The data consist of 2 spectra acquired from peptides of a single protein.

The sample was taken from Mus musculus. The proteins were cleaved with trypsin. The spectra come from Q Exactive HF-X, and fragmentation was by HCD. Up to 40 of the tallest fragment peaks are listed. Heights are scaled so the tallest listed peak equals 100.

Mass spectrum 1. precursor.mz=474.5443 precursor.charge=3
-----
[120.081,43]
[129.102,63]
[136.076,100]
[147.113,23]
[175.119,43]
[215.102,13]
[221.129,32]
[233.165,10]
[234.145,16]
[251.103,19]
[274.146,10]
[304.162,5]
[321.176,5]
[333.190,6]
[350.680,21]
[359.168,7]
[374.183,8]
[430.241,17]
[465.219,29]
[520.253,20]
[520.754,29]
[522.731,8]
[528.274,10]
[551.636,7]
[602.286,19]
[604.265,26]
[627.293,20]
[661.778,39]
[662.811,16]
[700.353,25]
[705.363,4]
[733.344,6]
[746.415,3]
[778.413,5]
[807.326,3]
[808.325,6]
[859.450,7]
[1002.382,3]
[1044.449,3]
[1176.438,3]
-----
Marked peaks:
147.113: y1 +K
234.145: y2 +S
321.176: y3 +S
465.219: y8++
1044.449: y9 +D
522.731: y9++
604.265: y10++ +Y
661.778: y11++ +D
215.102: b2 +VD
129.102: y1-H2O
359.168: internal-DSR
136.076: immonium Y
Sequence: VDYDSRDYSSSK, firm, 99%

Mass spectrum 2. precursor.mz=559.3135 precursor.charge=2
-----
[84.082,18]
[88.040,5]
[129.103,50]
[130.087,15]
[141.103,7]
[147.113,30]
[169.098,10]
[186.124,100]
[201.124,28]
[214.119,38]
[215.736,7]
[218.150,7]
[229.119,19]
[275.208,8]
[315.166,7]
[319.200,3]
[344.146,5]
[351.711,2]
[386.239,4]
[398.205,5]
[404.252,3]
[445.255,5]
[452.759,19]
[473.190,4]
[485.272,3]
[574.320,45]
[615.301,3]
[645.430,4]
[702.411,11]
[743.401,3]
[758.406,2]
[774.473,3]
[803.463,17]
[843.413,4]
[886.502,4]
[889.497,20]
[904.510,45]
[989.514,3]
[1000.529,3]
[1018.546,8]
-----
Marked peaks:
147.113: y1 +K
218.150: y2 +A
319.200: y3 +T
574.320: y6 +PSA
702.411: y7 +K
351.711: y7++
803.463: y8 +T
904.510: y9 +T
452.759: y9++
214.119: b2 +NV
315.166: b3 +T
129.103: y1-H2O
130.087: y1-NH3
201.124: y2-NH3
886.502: y9-H2O
398.205: b4-H2O
186.124: a2
84.082: immonium K-NH3
Sequence: NVTTKPSATAK, firm, 99%

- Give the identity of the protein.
  E3 ubiquitin-protein ligase RBBP6 (Rbbp6, P97868).